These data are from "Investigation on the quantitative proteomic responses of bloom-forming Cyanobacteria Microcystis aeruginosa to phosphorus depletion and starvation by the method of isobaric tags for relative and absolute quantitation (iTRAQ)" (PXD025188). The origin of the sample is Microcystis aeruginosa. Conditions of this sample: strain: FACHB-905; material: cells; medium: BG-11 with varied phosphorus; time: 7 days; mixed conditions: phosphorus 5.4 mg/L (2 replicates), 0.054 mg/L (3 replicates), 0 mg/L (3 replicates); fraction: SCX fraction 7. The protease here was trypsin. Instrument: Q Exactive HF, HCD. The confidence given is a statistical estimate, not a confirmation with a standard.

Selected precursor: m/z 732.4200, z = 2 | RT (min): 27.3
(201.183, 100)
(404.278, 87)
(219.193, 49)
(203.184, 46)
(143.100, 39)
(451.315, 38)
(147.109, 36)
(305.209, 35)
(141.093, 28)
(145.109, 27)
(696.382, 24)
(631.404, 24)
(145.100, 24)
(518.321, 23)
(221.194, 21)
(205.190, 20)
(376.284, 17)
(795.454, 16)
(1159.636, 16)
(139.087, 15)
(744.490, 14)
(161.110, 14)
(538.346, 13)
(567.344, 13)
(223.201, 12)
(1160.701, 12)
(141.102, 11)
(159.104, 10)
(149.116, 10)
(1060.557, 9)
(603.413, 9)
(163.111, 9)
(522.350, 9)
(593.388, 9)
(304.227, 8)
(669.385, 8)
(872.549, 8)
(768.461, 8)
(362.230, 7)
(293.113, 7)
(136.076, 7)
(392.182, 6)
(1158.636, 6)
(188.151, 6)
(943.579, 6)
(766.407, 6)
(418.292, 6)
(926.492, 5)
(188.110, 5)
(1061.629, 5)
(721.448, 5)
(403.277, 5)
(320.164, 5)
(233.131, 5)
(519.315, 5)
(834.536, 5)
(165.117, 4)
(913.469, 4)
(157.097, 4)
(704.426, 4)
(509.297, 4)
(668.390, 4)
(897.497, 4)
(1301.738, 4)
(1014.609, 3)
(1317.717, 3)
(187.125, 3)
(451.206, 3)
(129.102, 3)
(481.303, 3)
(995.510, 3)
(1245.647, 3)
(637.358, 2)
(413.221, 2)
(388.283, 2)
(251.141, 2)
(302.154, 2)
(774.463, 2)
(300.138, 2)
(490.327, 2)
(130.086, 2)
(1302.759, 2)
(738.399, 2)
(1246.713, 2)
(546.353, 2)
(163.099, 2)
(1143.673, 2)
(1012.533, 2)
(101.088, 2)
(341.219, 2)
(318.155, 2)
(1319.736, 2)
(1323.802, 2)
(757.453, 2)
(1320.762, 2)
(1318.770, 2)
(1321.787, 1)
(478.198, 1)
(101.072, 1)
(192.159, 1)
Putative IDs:
* [iTRAQ8plex]-VYEVMSK[iTRAQ8plex] (prob. 99%)
Modifications: an iTRAQ 8-plex tag on the N-terminus and an iTRAQ 8-plex tag on K7 | Molecular formula: C52[13C]14H110N14[15N]2O18S | Theoretical neutral mass: 1462.8315 Da | Precursor mass error: -4.1 ppm | Bond coverage: 6 of 6 | Protein match: CP12 polypeptide (MAE_59170, B0JJ31) | Position in protein: 64-70
Ion assignments: 404.278: b1, 451.315: y1, 305.209: tag ion, 696.382: b3, 376.284: a1, 795.454: b4, 538.346: y2, 567.344: b2, 1060.557: y6, 669.385: y3, 768.461: y4, 136.076: imm. Y, 392.182: int YEV, 926.492: b5, 668.390: a3, 897.497: y5, 995.510: b6-H2O